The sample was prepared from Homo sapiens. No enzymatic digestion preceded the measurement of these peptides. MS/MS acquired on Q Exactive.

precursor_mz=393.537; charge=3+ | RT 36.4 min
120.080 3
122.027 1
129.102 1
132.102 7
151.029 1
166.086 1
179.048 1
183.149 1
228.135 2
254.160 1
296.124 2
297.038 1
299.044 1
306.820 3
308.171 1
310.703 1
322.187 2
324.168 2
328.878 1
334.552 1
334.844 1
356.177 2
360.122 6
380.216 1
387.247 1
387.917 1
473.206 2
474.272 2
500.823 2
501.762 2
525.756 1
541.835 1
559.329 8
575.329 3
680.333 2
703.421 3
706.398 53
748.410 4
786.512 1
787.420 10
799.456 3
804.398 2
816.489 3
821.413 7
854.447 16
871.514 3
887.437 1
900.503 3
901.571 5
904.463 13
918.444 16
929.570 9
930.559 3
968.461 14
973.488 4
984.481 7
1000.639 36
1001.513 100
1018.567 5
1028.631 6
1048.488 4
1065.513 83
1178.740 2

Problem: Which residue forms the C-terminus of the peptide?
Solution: It is phenylalanine (F).

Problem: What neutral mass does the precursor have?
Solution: Taking the proton mass 1.00728 off the m/z and then multiplying by 3 gives 1177.589 Da.

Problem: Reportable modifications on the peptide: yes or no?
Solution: Yes. Mods: oxidation on M3.

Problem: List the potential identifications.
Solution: {"LPM(ox)DLRDRF": "99%"}

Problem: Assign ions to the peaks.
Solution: 166.09 y1 | 322.19 y2 | 706.40 y5 | 968.46 y7 | 1065.51 y8 | 473.21 b4 | 804.40 y6-NH3 | 904.46 y7-CH4SO | 1001.51 y8-CH4SO | 1048.49 y8-NH3 | 183.15 a2 | 360.12 internal-PM(ox)D | 120.08 imm F

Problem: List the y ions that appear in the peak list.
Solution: y1, y2, y5, y7 and y8.